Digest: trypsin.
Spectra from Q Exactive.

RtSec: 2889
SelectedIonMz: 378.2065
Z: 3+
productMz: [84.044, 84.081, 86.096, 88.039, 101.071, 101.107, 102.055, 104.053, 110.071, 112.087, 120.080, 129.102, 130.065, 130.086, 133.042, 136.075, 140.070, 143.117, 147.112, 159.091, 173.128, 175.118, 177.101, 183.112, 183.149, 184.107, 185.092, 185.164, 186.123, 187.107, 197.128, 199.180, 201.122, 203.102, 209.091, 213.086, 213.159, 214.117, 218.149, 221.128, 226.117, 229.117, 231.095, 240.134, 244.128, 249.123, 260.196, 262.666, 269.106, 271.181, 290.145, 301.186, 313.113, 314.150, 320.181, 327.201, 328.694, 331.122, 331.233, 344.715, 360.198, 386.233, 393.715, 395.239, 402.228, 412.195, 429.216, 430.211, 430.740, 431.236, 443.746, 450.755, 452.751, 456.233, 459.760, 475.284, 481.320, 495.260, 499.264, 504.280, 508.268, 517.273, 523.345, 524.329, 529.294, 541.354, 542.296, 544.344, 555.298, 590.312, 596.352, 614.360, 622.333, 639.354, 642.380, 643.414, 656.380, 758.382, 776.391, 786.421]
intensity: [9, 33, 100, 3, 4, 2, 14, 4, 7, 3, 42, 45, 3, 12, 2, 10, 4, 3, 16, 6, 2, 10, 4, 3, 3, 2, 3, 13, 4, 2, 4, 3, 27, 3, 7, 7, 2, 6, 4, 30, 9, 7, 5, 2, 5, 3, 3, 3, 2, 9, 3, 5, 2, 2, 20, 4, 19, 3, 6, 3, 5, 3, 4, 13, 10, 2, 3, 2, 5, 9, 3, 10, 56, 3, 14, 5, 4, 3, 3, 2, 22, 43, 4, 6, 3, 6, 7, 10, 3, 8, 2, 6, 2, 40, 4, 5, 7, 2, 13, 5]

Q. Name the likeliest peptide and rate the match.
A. IDKWDGSAIK
Certainty: good

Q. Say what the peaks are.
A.
84.08 immonium K-17
86.10 immonium L/I
88.04 immonium D
101.11 immonium K
129.10 y1-18
130.09 y1-17
147.11 y1
159.09 immonium W
201.12 a2
229.12 b2
260.20 y2
331.12 DGSA internal
331.23 y3
443.75 y8-18^2
475.28 y5
590.31 y6
758.38 y7-18
776.39 y7

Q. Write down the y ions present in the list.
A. y1, y2, y3, y5, y6 and y7.

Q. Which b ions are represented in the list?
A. b2.

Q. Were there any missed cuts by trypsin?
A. The number of missed sites is 1: after K3.

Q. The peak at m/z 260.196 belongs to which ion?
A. The annotation at m/z 260.196 is y2, which stands for the last 2 residues (IK), charge 1+.